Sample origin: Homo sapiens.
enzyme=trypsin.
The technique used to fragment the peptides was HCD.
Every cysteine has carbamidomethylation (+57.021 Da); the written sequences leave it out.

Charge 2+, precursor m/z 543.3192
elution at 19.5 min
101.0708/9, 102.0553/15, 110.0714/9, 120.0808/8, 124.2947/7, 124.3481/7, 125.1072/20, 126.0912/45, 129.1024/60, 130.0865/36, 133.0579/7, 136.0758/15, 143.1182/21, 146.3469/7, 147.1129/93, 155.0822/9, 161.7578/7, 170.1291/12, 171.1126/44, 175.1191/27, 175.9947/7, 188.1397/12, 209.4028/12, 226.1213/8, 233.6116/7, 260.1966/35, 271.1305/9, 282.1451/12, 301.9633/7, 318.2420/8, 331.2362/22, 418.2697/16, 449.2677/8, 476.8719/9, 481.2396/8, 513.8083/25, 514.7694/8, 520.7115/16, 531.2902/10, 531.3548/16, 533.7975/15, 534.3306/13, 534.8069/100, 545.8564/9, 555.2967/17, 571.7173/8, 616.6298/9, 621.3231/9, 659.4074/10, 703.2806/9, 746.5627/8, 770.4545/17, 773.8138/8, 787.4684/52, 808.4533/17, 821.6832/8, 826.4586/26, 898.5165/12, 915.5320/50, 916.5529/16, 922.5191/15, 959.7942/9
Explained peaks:
  147.11 y1
  260.20 y2
  331.24 y3
  418.27 y4
  531.35 y5
  659.41 y6
  787.47 y7
  915.53 y8
  171.11 b1
  555.30 b4
  129.10 y1-18
  130.09 y1-17
  770.45 y7-17
  898.52 y8-17
  449.27 y8-18(2+)
  282.15 b2-17
  143.12 a1
  534.81 prec-17(2+)
  101.07 immonium Q
Putative peptide: (ac)-KQQQLSALK (prob. 99%)
Mods: acetylation on the N-terminus
Molecular formula: C47H84N14O15
Theoretical neutral mass: 1084.6241 Da
Error: -0.2 ppm
Explained intensity: 55%
Bonds covered: 8 of 8
Protein match: Myosin-10 (MYH10, P35580)
Residues: 809-817
Organism: Homo sapiens
Precursor neutral mass: 1084.624 Da
Residues the ladder does not order: none